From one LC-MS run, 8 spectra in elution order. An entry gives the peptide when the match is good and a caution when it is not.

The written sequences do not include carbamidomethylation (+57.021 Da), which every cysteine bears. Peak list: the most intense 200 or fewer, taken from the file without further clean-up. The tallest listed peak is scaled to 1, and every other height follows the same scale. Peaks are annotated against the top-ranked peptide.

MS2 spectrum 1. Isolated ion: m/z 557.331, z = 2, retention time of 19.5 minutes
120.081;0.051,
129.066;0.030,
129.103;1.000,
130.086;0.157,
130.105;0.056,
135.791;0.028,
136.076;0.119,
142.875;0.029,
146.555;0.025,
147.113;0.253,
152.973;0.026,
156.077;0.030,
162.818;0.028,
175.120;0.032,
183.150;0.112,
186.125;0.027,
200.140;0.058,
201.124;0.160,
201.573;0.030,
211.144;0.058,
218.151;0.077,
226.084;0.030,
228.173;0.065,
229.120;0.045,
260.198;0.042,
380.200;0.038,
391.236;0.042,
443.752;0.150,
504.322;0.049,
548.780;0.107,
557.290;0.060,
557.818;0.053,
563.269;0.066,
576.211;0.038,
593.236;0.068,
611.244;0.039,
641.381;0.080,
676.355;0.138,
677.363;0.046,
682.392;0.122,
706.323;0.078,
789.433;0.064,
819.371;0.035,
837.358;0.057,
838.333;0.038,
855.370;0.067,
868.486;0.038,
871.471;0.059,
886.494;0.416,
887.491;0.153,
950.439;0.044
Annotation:
m/z 129.103: y(1)-H2O
m/z 130.086: y(1)-NH3
m/z 130.105: y(1)-H2O M+1
m/z 147.113: y(1)
m/z 200.140: y(2)-H2O
m/z 201.124: y(2)-NH3
m/z 211.144: b(2)-NH3
m/z 218.151: y(2)
m/z 228.173: b(2)
m/z 443.752: y(8)²⁺
m/z 563.269: y(5)
m/z 676.355: y(6)
m/z 677.363: y(6) M+1
m/z 789.433: y(7)
m/z 868.486: y(8)-H2O
m/z 886.494: y(8)
m/z 887.491: y(8) M+1
Rank 1: VKPLLTDEAK (confidence 98%)
Chemical formula: C50H88N12O16
Matched intensity: 63%

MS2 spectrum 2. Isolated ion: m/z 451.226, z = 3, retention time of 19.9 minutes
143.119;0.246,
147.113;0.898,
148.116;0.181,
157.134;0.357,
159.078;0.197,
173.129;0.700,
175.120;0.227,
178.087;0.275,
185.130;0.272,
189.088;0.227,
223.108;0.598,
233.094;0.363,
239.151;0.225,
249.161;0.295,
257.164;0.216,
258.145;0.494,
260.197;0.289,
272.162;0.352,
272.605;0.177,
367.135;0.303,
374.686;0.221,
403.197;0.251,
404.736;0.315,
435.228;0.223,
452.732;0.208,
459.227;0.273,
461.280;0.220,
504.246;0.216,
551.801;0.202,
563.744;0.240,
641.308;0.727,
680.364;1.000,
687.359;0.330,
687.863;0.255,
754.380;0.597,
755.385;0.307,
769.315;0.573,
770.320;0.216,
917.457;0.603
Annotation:
m/z 147.113: y(1)
m/z 148.116: y(1) M+1
m/z 223.108: a(2)
m/z 233.094: b(2)-H2O
m/z 257.164: y(2)-H2O
m/z 258.145: y(2)-NH3
m/z 272.162: internal-SAL
m/z 435.228: b(4)
m/z 459.227: y(7)²⁺
m/z 461.280: internal-ALYI
m/z 504.246: y(4)
m/z 641.308: y(5)
m/z 754.380: y(6)
m/z 755.385: y(6) M+1
m/z 917.457: y(7)
Rank 1: YSALYIHNDQK (confidence 90%)
Chemical formula: C61H90N16O19
Matched intensity: 45%

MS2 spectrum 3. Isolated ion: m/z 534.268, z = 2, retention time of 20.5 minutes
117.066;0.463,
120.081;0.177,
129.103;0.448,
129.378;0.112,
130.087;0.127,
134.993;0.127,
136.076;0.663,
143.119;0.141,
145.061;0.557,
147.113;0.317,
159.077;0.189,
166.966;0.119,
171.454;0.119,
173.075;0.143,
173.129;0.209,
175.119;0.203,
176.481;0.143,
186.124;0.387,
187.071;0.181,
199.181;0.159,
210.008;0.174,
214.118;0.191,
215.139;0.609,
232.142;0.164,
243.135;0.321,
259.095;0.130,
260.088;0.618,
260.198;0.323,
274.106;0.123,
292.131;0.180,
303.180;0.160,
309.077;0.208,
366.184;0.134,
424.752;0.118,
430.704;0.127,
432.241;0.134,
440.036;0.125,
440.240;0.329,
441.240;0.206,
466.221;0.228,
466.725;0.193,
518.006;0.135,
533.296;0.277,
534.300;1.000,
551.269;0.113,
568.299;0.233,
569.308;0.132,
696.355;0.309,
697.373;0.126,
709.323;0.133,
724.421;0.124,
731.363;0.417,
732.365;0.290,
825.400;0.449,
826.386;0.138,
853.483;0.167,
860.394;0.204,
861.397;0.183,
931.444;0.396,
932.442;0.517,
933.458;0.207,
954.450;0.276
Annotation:
m/z 129.103: y(1)-H2O
m/z 130.087: y(1)-NH3
m/z 136.076: imm Y
m/z 147.113: y(1)
m/z 215.139: a(2)
m/z 243.135: b(2)
m/z 260.198: y(2)
m/z 274.106: internal-TGD
m/z 432.241: y(4)
m/z 696.355: y(6)
m/z 825.400: y(7)
m/z 954.450: y(8)
Rank 1: IEEYTGDLK (confidence 95%)
Chemical formula: C47H74N10O18
Matched intensity: 26%

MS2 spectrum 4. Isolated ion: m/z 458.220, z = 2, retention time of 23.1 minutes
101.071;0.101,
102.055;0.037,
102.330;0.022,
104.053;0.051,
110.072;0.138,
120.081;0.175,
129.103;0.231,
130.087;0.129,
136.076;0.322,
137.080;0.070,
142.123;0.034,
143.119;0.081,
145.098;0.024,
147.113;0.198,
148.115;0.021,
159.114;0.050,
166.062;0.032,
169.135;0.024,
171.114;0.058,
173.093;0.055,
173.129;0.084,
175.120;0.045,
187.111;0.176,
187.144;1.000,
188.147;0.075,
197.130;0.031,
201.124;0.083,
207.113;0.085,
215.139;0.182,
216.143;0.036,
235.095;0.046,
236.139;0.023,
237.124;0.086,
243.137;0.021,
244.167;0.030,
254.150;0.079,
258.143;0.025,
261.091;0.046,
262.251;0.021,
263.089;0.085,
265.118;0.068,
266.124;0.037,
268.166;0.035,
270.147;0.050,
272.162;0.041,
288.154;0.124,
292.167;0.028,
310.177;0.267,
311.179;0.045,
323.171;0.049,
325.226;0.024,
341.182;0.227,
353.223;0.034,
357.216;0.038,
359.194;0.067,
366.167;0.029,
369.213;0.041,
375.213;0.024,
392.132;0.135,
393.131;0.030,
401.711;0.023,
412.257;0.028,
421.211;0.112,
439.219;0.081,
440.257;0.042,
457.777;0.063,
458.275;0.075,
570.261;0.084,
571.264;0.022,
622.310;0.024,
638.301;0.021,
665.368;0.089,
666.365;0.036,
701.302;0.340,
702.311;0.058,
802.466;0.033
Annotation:
m/z 102.055: imm E
m/z 104.053: imm M
m/z 129.103: y(1)-H2O
m/z 130.087: y(1)-NH3
m/z 136.076: imm Y
m/z 137.080: imm Y M+1
m/z 147.113: y(1)
m/z 148.115: y(1) M+1
m/z 187.144: a(2)
m/z 188.147: a(2) M+1
m/z 197.130: b(2)-H2O
m/z 215.139: b(2)
m/z 216.143: b(2) M+1
m/z 235.095: internal-MM-CO
m/z 261.091: internal-ME
m/z 263.089: internal-MM
m/z 292.167: y(2)-H2O
m/z 310.177: y(2)
m/z 311.179: y(2) M+1
m/z 392.132: internal-MME
m/z 421.211: y(3)-H2O
m/z 439.219: y(3)
m/z 570.261: y(4)
m/z 571.264: y(4) M+1
m/z 701.302: y(5)
m/z 702.311: y(5) M+1
Rank 1: TIMMEYK (confidence 95%)
Chemical formula: C40H66N8O12S2
Matched intensity: 56%

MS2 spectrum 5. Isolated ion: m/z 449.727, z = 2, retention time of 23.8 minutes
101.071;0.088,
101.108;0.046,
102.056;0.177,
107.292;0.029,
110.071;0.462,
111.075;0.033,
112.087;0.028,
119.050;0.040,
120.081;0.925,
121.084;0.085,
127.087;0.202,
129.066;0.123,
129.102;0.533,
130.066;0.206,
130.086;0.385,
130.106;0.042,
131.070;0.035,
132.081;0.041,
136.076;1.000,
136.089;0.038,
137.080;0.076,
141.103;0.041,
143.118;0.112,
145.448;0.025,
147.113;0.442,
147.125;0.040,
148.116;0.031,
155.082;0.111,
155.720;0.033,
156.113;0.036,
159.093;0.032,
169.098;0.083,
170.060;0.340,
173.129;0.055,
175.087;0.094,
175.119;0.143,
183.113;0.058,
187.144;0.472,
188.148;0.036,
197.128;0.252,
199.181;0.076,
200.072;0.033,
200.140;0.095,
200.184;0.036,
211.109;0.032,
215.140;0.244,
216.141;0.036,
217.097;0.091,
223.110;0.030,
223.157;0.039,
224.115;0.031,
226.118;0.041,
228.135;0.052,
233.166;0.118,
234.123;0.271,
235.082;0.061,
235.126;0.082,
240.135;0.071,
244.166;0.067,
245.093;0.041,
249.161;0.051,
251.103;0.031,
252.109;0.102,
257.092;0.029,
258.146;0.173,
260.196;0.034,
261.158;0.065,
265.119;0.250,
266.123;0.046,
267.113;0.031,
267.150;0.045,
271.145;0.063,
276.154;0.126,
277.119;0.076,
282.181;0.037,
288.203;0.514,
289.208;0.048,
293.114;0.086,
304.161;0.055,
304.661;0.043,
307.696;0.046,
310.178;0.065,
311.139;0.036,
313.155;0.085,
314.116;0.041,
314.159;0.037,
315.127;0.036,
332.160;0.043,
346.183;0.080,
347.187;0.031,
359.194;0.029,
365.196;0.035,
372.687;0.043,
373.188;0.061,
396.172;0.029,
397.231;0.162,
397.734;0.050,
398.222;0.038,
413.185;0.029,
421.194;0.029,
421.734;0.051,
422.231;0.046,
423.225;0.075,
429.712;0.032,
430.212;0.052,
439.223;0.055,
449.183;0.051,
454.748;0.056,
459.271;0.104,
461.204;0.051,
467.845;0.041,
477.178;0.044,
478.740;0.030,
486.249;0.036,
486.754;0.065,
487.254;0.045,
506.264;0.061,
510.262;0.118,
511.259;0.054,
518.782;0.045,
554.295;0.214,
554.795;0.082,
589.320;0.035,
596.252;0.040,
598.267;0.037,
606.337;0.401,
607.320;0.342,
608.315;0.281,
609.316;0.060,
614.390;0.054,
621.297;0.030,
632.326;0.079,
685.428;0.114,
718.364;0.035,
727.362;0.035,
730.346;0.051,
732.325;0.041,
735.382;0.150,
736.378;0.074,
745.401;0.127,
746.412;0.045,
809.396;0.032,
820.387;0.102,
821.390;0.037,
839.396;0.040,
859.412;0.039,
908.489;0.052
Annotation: none
Rank 1: no reliable match

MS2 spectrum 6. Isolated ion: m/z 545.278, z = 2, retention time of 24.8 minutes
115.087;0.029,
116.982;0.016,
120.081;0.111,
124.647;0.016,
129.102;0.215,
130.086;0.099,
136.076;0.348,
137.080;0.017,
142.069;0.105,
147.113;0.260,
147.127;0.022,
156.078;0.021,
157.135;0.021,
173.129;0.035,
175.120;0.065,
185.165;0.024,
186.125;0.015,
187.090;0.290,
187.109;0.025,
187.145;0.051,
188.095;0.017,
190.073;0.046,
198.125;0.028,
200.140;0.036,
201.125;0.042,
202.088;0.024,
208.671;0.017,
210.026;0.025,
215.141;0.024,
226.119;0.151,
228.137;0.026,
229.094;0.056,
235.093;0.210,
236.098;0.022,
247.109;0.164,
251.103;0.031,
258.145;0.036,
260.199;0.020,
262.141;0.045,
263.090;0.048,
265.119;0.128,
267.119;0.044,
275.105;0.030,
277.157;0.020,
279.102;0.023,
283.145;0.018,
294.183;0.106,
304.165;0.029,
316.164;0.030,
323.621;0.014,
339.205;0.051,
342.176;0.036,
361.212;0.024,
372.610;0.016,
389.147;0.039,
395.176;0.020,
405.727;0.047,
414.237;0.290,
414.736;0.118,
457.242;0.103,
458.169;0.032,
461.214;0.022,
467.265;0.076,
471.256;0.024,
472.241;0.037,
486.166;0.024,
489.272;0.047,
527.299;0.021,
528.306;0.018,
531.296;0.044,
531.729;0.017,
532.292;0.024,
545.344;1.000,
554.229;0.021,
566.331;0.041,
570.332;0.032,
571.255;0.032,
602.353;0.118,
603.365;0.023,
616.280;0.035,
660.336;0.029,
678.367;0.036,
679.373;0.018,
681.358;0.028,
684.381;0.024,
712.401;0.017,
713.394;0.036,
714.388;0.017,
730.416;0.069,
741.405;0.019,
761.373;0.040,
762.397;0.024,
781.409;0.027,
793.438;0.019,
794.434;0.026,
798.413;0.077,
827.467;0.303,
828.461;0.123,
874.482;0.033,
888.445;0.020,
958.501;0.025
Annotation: none
Rank 1: none found

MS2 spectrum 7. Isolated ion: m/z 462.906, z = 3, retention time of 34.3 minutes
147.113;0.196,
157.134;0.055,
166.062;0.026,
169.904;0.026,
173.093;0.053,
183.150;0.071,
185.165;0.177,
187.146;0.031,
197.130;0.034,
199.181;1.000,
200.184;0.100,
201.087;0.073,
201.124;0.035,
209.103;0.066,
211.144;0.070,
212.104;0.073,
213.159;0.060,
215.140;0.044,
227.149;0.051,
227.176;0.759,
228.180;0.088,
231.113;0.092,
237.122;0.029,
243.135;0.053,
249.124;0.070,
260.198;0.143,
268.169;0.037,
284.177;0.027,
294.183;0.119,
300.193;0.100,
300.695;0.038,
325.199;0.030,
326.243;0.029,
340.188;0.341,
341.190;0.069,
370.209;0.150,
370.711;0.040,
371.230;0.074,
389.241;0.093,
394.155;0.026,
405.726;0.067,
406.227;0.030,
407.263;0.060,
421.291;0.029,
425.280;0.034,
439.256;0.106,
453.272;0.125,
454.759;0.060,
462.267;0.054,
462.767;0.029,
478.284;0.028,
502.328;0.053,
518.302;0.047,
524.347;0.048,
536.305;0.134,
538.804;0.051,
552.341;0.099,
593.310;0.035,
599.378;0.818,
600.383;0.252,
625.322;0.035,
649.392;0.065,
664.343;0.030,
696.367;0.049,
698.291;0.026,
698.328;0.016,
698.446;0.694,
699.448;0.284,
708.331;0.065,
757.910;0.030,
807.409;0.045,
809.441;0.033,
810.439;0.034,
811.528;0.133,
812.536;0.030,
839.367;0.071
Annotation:
m/z 147.113: y(1)
m/z 260.198: y(2)
m/z 325.199: y(5)²⁺
m/z 407.263: y(3)
m/z 518.302: y(4)-H2O
m/z 536.305: y(4)
m/z 538.804: y(9)²⁺
m/z 649.392: y(5)
Rank 1: YM[Oxidation]NIAEIEFLK (confidence 75%) or other (confidence 25%)

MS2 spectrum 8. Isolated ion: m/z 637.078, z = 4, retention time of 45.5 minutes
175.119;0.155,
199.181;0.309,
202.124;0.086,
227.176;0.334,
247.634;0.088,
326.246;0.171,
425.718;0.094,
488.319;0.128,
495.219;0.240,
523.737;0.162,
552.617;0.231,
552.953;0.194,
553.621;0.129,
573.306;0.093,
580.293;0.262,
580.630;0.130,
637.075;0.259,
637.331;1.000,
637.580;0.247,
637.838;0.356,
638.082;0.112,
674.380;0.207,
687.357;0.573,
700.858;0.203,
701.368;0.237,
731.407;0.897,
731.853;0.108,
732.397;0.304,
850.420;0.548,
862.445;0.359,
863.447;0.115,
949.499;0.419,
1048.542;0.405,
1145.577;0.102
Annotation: none
Rank 1: unidentified

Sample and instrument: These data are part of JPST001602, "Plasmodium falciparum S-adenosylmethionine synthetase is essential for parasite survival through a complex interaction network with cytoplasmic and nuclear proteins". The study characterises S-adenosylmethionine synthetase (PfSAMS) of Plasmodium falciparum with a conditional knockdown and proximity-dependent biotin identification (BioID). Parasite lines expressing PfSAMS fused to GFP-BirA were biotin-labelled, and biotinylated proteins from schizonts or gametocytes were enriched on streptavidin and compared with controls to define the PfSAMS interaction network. The sample: organism: Plasmodium falciparum; strain: NF54; extract: streptavidin pull-down of biotinylated proteins; method: nanoLC-MS/MS Orbitrap Exploris 480 DDA positive mode. The digesting enzyme was trypsin. The fragmentation method was HCD.